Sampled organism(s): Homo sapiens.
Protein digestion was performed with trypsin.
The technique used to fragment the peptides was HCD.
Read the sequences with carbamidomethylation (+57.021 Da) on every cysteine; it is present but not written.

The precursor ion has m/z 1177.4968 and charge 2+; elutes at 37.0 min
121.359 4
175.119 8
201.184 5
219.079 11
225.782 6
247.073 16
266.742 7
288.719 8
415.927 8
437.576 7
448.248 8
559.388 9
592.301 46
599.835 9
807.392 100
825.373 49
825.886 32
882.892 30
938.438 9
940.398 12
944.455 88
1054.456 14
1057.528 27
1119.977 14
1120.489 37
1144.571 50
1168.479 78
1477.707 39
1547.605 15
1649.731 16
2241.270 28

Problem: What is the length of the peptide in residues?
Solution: Residue count: 22.

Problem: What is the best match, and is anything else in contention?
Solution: DMLDDDGDTTMSLHSQGSATTR - confident, 99%

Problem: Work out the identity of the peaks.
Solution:
- 175.12: y1
- 219.08: a2
- 247.07: b2
- 448.25: y4
- 592.30: y6
- 807.39: y8
- 825.37: y16²⁺
- 882.89: y17²⁺
- 940.40: y18²⁺
- 944.46: y9
- 1054.46: y20²⁺
- 1057.53: y10
- 1119.98: y21²⁺
- 1144.57: y11
- 1168.48: prec-H2O²⁺
- 1477.71: y14
- 1547.61: b14
- 1649.73: y16

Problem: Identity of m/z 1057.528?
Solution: That peak, m/z 1057.528, is y10: the last 10 residues (LHSQGSATTR), charge 1+.